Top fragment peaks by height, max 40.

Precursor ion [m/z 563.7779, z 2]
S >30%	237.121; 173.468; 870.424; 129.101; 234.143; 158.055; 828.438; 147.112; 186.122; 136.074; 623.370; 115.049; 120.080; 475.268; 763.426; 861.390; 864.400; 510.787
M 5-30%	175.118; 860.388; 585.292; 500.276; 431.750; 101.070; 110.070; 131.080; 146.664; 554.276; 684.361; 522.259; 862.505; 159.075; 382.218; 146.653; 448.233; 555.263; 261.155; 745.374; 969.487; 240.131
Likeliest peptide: [Carbamyl]-NVGEVHVDSK, 90%
Modifications: carbamylation on the N-terminus
Formula: C46H75N15O18
Monoisotopic mass: 1125.5415 Da
Matched intensity: 32%
Precursor neutral mass: 1125.541 Da
Explained peaks: Imm-H at 110.070, y1-H2O at 129.101, y1 at 147.112, b1 at 158.055, y2 at 234.143, y4 at 448.233, precursor-NH3^2 at 555.263, y5 at 585.292, y6 at 684.361, y8 at 870.424, y9 at 969.487

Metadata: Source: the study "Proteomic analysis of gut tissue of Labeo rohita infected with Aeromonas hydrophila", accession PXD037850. Species sampled: Labeo rohita. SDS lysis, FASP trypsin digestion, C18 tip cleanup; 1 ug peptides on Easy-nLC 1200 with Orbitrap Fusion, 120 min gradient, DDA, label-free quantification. Conditions of this sample: material: intestine tissue; treatment: vehicle (PBS injection); time: 48 hours post infection. Proteolytic enzyme: trypsin. The peptide ions were fragmented by HCD; the mass spectrometer was Orbitrap Fusion.